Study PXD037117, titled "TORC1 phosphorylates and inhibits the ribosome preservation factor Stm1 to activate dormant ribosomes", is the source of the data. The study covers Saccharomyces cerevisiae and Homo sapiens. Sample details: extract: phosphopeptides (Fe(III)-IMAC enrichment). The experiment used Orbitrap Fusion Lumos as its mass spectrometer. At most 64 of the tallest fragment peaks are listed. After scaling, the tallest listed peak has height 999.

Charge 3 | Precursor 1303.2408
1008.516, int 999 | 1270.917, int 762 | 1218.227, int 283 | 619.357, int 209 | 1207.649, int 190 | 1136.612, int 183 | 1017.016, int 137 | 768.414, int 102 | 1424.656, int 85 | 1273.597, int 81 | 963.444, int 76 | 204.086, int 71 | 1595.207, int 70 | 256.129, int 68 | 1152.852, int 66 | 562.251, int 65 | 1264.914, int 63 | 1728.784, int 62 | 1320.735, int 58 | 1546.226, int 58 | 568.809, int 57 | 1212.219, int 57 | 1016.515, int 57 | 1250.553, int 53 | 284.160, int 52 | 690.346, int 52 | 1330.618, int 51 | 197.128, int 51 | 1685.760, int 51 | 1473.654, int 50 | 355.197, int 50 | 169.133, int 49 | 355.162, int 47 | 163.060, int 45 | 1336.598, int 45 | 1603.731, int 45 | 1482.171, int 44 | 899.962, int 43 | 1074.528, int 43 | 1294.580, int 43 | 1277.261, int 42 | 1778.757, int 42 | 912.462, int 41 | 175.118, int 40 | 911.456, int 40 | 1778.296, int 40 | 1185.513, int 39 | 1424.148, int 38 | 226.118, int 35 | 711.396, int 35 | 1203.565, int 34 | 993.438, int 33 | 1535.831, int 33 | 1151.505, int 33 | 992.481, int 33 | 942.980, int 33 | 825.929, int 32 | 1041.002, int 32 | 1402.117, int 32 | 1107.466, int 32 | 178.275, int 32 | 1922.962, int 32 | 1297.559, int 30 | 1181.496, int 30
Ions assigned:
169.133  int(PV-CO)
175.118  y1+
197.128  int(PV)
256.129  b3+
284.160  int(PVS)
355.197  b4+
562.251  int(PVSYD)
568.809  y9++
619.357  y5+
690.346  int(PVSYDK)
711.396  y12++
768.414  y13++
825.929  y14++
911.456  y7+
912.462  y7+ isotope
942.980  y16++
963.444  b9+
1008.516  y8+
1016.515  y17++
1017.016  y17++ isotope
1136.612  y9+
1151.505  b11+
1207.649  y10+
1250.553  y32+++
1297.559  parent-NH3+++
1320.735  y11+
1424.148  y25-H3PO4++
1424.656  y25-H3PO4++ isotope
1535.831  y13+
Sequence: SAPVSYDKDGMNAS[Phospho]EEDFSFDNTLAKPYEPLYAR
How sure: 98%
PTMs: phosphorylation on S14; Formula: C169H248N41O62PS; Calculated monoisotopic mass: 3906.6972 Da; Precursor mass error: +0.9 ppm; Explained intensity: 53%; Measured neutral mass: 3906.701 Da; Order not fixed by the main ion series: S1-A2, S5-D9, G10-M11, N12-D17, S19-F20, Y28-E29, P30-A33